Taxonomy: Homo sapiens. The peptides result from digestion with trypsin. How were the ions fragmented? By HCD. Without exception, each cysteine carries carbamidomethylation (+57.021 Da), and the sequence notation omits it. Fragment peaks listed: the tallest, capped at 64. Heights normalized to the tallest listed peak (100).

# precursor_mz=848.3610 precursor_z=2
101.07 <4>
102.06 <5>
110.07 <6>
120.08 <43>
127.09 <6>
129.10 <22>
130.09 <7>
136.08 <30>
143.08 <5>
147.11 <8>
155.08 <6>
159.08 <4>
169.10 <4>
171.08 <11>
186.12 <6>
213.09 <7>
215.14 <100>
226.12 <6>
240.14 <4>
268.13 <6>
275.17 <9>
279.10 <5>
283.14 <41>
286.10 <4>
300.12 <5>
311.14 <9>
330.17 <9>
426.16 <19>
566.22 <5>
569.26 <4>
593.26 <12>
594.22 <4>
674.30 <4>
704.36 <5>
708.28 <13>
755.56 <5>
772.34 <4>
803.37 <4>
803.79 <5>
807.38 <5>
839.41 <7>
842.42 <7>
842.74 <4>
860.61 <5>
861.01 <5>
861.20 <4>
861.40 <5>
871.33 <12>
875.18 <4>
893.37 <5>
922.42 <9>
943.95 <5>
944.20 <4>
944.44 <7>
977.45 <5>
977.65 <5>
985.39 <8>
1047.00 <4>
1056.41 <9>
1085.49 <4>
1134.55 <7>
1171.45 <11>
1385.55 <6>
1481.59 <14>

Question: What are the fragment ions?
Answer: y2 +PV = 215.14, y3 +D = 330.17, y7 = 807.38, y8 +D = 922.42, y9 +Y = 1085.49, b2 +FY = 311.14, b3 +D = 426.16, b12 = 1481.59, b5-NH3 = 594.22, b7-H2O = 871.33, b10-H2O 2+ = 593.26, a2 = 283.14, internal-GK = 186.12, internal-DP = 213.09, internal-YD = 279.10, imm(E) = 102.06, imm(F) = 120.08, imm(Y) = 136.08

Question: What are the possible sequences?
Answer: FYDANYDGKEYDPV (very strong)